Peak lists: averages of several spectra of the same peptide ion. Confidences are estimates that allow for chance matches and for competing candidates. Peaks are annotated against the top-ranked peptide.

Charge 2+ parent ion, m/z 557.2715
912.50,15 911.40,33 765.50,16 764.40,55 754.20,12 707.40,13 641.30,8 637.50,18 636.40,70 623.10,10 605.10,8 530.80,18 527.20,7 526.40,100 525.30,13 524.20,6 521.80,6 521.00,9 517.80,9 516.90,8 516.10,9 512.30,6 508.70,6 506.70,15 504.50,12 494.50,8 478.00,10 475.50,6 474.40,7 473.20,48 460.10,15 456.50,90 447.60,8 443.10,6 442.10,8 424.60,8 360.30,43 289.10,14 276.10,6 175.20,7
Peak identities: y2 (289.10), y3 (360.30), y4 (473.20), y5 (636.40), y6 (707.40), y7 (764.40), y8 (911.40), y8^2 (456.50), y9^2 (506.70), b5 (478.00), b6 (641.30), b7 (754.20), b5-H2O (460.10), b6-H2O (623.10), y4 M+1 (474.40), y5 M+1 (637.50), y7 M+1 (765.50), y8 M+1 (912.50)
Rank 1: TTM[Oxidation]GAYIANR [99%]
Chemical formula: C46H76N14O16S
Bond coverage: 8 of 9
Species: Schizosaccharomyces pombe
Residues whose order the peaks leave open: N9-R10

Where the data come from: The biological source of the sample is Schizosaccharomyces pombe. Peptides were fragmented with CID. The fragment scans are low resolution (about ±0.5 m/z).